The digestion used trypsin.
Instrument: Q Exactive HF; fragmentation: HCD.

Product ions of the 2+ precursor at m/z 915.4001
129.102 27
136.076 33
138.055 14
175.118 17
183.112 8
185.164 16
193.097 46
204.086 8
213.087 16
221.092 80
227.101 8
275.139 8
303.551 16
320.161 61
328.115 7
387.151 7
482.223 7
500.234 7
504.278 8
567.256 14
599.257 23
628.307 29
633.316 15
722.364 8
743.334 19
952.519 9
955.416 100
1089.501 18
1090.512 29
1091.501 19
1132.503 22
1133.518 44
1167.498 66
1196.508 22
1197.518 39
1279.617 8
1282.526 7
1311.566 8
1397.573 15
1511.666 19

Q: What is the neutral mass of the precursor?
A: 1828.786 Da, where the mass equals 2 times (m/z − 1.00728).

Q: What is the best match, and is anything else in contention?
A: GYVLDDPDPDDGFNYK, very high

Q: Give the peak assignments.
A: 955.416 = y8; 221.092 = b2; 1167.498 = y10; 320.161 = b3; 193.097 = a2; 136.076 = imm Y; 628.307 = y5; 129.102 = y1-18; 743.334 = y6; 213.087 = int. DP; 1282.526 = y11; 328.115 = int. DDP